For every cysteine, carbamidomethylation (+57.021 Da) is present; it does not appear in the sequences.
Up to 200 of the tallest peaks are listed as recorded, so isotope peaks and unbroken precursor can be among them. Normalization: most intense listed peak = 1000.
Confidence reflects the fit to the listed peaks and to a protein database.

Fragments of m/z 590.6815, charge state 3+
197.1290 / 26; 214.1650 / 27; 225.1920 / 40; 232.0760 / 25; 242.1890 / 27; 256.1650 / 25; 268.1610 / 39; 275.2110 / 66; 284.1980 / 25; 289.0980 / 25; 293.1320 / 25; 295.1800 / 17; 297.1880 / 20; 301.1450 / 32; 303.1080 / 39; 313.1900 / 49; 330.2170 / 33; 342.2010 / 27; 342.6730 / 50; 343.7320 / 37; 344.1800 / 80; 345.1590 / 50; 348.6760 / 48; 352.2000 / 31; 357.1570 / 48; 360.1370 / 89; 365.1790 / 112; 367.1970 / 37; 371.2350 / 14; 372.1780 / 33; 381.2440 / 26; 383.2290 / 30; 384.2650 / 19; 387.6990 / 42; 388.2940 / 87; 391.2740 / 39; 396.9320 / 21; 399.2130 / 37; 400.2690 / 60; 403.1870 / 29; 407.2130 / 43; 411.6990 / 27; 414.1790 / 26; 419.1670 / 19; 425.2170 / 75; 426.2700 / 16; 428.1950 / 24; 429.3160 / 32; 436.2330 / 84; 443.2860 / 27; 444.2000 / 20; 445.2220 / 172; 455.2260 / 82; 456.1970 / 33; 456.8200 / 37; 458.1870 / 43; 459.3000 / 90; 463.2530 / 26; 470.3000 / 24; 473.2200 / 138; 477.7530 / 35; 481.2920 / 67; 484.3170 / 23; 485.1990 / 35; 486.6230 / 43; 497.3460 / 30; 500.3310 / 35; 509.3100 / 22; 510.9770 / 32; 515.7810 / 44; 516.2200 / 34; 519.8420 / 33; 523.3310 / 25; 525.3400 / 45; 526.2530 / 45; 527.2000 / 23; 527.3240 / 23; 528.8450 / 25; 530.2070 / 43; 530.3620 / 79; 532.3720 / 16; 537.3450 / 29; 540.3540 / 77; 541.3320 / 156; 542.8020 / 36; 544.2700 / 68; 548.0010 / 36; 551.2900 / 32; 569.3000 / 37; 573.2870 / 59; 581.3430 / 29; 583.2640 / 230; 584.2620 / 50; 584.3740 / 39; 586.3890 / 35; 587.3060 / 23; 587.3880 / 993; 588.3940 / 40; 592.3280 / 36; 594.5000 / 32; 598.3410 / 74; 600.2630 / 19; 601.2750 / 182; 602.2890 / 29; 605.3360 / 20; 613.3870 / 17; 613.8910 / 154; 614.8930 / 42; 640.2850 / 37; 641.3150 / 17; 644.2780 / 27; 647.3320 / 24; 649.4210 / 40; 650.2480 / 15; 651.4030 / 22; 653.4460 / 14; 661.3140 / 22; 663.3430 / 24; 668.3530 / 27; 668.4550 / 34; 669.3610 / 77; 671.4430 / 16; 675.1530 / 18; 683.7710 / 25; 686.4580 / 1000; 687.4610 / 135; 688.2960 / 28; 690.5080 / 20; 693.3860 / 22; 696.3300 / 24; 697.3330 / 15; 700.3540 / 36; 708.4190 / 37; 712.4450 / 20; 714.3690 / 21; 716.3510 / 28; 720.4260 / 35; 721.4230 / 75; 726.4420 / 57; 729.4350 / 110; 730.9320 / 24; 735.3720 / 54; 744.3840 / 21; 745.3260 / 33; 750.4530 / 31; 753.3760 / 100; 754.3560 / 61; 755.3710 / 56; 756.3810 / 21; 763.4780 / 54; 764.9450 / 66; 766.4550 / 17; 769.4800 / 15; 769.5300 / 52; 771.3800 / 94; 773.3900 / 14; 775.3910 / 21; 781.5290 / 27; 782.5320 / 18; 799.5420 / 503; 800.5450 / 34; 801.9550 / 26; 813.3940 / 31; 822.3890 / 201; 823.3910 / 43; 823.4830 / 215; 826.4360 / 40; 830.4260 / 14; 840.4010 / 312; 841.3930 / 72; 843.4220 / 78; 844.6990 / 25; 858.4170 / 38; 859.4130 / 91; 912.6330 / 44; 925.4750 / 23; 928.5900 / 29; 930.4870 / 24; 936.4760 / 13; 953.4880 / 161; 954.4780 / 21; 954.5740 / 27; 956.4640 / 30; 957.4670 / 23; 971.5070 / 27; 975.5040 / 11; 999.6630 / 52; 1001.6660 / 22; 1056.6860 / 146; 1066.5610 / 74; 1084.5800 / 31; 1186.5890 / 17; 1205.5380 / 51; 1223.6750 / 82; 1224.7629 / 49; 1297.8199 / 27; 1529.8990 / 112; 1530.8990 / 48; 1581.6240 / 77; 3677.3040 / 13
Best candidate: QLACAGIGSLLVGAALKK
How sure: 0.99
Formula: C78H140N22O22S
Precursor mass error: -0.4 ppm
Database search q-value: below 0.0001
Source protein: PrgI family protein (SAMN05444388_11241, A0A1M5TU18)
Residues: 28-45
Organism: Flavobacterium johnsoniae
Fragment annotation: 686.4580 = y7 | 587.3880 = y6 | 799.5420 = y8 | 840.4010 = b9-H2O | 583.2640 = b6-H2O | 601.2750 = b6 | 445.2220 = a4 | 953.4880 = b10-H2O | 613.8910 = y13²⁺ | 1056.6860 = y11 | 473.2200 = b4 | 687.4610 = y7 isotope | 729.4350 = y15²⁺ | 753.3760 = b8-H2O | 771.3800 = b8 | 360.1370 = internal ACAG | 388.2940 = y3 | 530.3620 = y5 | 1066.5610 = b11-H2O | 841.3930 = b9-NH3 | 275.2110 = y2 | 764.9450 = y16²⁺ | 754.3560 = b8-NH3 | 400.2690 = y8²⁺ | 573.2870 = a6 | 999.6630 = y10 | 345.1590 = internal LAC | 584.2620 = b6-H2O isotope | 313.1900 = b3 | 526.2530 = b5-H2O | 912.6330 = y9 | 486.6230 = y15³⁺ | 649.4210 = y14²⁺ | 588.3940 = y6 isotope | 858.4170 = b9 | 343.7320 = y7²⁺ | 456.8200 = y9²⁺ | 548.0010 = y17³⁺ | 500.3310 = y10²⁺ | 720.4260 = y15-H2O²⁺ | 800.5450 = y8 isotope | 456.1970 = b4-NH3 | 519.8420 = y11-H2O²⁺ | 1084.5800 = b11 | 971.5070 = b10 | 1297.8199 = y14 | 242.1890 = internal LK | 528.8450 = y11²⁺ | 232.0760 = internal AC | 289.0980 = internal CAG | 256.1650 = internal AAL | 714.3690 = b7 | 954.4780 = b10-NH3 | 384.2650 = internal AALK | 295.1800 = b3-H2O | 830.4260 = a9

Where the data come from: Material from Flavobacterium johnsoniae was analysed. Enzymatic digestion was performed using trypsin. These spectra were measured on timsTOF Pro.